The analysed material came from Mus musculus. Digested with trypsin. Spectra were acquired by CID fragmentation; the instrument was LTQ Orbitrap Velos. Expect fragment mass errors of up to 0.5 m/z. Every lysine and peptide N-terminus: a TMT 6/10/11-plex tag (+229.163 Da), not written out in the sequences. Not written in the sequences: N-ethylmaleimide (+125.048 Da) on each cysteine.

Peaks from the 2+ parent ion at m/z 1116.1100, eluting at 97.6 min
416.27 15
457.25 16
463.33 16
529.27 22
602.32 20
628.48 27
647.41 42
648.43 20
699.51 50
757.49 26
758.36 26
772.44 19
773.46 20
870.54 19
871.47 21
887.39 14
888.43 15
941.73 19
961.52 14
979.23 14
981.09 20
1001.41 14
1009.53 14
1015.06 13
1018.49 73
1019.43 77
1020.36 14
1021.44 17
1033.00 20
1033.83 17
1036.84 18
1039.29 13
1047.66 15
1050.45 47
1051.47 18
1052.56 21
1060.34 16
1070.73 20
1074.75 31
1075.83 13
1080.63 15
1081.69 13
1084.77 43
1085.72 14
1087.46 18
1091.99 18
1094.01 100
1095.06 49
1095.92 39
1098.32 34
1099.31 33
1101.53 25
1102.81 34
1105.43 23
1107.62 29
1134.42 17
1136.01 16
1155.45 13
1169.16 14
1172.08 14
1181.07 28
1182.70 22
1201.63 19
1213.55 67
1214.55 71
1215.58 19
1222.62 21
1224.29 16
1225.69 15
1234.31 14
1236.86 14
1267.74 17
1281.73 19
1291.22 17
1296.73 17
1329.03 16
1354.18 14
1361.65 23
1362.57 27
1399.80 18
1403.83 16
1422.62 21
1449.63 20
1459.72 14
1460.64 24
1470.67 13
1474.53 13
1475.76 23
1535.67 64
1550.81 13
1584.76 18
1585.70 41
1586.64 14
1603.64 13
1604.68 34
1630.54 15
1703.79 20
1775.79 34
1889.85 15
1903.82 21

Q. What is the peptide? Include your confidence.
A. VSLVELCDGQADLASK
How sure: confident, 99%

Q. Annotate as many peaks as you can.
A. y8 1018.49, b8 1213.55, y4 647.41, b7 1098.32, b4 628.48, b5 757.49, y10 1361.65, b3 529.27, y4 iso1 648.43, b6 870.54, b12 1584.76, y2 463.33, b2 416.27, b7-H2O 1080.63, y7 961.52, y12 1603.64, y11 1474.53